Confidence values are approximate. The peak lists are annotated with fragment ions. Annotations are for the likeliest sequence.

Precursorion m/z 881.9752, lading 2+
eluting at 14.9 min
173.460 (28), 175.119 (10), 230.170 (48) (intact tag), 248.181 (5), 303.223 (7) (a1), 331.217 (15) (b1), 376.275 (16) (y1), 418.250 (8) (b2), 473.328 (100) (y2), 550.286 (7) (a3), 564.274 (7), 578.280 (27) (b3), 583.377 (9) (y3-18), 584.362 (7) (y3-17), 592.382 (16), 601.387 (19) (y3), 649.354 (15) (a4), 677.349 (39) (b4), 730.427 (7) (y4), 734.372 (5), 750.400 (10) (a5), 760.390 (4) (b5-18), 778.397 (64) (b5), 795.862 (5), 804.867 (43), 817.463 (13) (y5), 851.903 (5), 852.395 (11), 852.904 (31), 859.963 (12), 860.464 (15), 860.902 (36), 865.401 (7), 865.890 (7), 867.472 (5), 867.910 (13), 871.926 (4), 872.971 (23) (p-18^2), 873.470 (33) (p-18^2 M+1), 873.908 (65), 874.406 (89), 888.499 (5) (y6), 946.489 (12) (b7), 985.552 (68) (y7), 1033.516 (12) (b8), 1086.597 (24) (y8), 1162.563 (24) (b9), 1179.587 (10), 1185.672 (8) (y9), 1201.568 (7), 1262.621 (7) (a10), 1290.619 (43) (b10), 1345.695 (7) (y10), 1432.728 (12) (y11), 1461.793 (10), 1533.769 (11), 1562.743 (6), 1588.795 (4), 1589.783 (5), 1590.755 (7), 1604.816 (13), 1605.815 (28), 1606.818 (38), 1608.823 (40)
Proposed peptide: (+229.16)-TSC(+57.02)VTPASEQPK(+229.16) (99%)
Chemical formula: C69[13C]8H129N17[15N]2O25S | Explained intensity: 54% | Taxon: Homo sapiens | Measured neutral mass: 1761.936 Da

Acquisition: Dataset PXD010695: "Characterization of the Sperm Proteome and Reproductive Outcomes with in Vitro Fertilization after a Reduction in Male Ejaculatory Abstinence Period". The biological source of the sample is Homo sapiens. Recorded for this sample: material: sperm from semen; clinical group: normal. The proteins had been digested by trypsin. How were the spectra acquired? On Orbitrap Fusion, using HCD.